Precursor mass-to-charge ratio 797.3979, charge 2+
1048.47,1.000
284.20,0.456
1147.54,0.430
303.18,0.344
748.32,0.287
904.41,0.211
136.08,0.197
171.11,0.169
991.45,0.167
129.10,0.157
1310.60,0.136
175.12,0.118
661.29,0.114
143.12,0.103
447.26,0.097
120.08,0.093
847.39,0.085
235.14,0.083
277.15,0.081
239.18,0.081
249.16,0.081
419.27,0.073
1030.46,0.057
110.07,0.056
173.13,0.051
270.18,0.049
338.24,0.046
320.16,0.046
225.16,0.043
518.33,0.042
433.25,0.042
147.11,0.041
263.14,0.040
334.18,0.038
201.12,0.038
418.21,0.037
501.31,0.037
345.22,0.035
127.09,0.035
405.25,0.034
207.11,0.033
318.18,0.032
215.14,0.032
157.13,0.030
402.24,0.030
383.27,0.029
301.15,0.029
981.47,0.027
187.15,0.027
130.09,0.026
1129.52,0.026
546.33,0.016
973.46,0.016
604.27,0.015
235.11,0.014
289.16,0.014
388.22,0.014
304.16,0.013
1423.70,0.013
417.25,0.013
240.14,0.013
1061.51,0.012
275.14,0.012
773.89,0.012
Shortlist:
#1 GLLYVGSGVSGGEDGAR, probability 99%
Molecular formula: C67H108N20O25; Theoretical neutral mass: 1592.7794 Da; Precursor mass error: +1.1 ppm; Bond coverage: 13 of 16; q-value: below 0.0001; Source protein: 6-phosphogluconate dehydrogenase, decarboxylating (DPMN_119591, A0A9D4GMA0); Position in protein: 122-138; Observed mass: 1592.781 Da; Order taken from the database: G1-L2, G12-E13, G15-A16
Labelled peaks: 1048.47 y12, 284.20 b3, 1147.54 y13, 303.18 y3, 748.32 y8, 904.41 y10, 136.08 imm. Y, 171.11 b2, 991.45 y11, 1310.60 y14, 175.12 y1, 661.29 y7, 143.12 a2, 447.26 b4, 847.39 y9, 235.14 int(YV-CO), 277.15 int(LY), 249.16 int(LY-CO), 419.27 a4, 1030.46 y12-H2O, 320.16 int(YVG), 518.33 a5, 433.25 int(LYVG), 263.14 int(YV), 418.21 y4, 301.15 int(VGSG), 1129.52 y13-H2O, 546.33 b5, 604.27 y6

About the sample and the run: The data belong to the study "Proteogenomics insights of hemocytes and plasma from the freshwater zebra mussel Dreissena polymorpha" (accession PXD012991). The sample comes from Dreissena polymorpha. The peptides come from proteins digested with trypsin. MS/MS acquired on Q Exactive.